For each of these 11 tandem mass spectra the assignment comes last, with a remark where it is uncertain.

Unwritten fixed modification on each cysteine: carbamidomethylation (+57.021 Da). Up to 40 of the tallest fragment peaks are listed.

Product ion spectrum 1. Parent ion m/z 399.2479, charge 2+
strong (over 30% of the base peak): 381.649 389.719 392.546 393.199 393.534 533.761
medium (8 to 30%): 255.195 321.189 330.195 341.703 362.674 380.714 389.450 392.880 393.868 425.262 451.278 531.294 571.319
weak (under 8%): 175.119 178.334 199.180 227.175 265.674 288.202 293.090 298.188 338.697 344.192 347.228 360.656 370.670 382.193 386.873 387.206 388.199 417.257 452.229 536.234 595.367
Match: no reliable match

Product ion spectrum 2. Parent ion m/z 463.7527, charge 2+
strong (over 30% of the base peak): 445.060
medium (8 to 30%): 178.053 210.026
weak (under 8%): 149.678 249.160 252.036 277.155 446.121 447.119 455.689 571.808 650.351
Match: no peptide assigned

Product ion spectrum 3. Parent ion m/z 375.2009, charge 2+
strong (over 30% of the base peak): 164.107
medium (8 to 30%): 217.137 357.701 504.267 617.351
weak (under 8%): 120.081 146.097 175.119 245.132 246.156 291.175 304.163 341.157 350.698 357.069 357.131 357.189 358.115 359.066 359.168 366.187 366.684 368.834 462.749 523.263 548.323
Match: unassigned

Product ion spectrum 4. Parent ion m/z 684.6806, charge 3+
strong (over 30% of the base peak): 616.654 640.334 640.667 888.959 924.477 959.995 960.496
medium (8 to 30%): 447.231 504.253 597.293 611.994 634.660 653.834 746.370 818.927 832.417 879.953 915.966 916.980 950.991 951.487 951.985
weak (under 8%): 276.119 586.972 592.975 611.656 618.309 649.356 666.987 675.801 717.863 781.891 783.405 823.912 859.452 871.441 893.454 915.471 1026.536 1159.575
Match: unidentified

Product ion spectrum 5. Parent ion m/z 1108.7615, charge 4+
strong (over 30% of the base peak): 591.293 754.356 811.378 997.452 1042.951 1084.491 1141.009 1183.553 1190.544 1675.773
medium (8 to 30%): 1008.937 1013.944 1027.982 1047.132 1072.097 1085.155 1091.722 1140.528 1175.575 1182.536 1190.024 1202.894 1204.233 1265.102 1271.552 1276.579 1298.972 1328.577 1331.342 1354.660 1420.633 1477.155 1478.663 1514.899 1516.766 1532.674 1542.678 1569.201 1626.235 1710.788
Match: none found

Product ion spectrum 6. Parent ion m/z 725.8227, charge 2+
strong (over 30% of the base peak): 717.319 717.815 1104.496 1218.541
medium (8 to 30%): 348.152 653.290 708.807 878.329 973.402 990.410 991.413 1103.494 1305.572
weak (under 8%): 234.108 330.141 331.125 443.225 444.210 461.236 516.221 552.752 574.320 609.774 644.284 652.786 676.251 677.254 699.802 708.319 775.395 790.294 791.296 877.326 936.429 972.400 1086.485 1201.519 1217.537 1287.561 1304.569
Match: not identified

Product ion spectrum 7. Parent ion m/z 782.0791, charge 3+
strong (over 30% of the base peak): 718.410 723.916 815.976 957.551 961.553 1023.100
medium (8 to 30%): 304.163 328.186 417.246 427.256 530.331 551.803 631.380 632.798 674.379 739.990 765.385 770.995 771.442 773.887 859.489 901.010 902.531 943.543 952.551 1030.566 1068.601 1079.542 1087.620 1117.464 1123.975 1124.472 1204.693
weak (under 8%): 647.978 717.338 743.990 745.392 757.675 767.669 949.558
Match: no peptide assigned

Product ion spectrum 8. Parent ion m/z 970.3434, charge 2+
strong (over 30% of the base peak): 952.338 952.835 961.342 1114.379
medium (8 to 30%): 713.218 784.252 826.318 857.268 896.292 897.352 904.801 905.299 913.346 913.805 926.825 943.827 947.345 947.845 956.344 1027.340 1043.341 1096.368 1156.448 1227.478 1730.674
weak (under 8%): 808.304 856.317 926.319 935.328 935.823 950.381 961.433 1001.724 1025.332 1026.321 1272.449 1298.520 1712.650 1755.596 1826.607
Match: no confident match

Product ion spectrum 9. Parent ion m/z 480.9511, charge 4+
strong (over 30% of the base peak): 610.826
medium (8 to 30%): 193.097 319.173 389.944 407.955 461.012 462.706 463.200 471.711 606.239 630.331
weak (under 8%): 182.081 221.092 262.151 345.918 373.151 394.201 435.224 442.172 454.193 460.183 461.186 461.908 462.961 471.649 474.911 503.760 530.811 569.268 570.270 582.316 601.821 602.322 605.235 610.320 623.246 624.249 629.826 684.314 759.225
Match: not identified

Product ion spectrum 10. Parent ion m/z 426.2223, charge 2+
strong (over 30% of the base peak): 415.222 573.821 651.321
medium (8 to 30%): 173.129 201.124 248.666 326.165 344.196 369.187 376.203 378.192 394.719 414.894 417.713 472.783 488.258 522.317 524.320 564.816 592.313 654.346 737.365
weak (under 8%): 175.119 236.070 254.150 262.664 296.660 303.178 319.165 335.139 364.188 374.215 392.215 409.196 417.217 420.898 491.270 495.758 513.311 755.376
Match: no reliable match

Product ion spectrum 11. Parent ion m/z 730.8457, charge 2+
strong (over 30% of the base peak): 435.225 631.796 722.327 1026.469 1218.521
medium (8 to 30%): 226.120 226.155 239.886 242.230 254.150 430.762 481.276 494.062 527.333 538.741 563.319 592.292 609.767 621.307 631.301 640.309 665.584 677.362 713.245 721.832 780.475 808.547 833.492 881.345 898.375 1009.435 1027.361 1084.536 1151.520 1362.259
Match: none found

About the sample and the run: The sample analysed here came from Staphylococcus aureus. Recorded for this sample: strain: USA300 JE2; material: cells; medium: tryptic soy agar with 100 mM MgCl2; time: 24 h growth; extract: streptavidin enrichment of probe-labelled proteins. The proteins were cleaved with trypsin. The instrument was LTQ Orbitrap, and the fragmentation method was CID.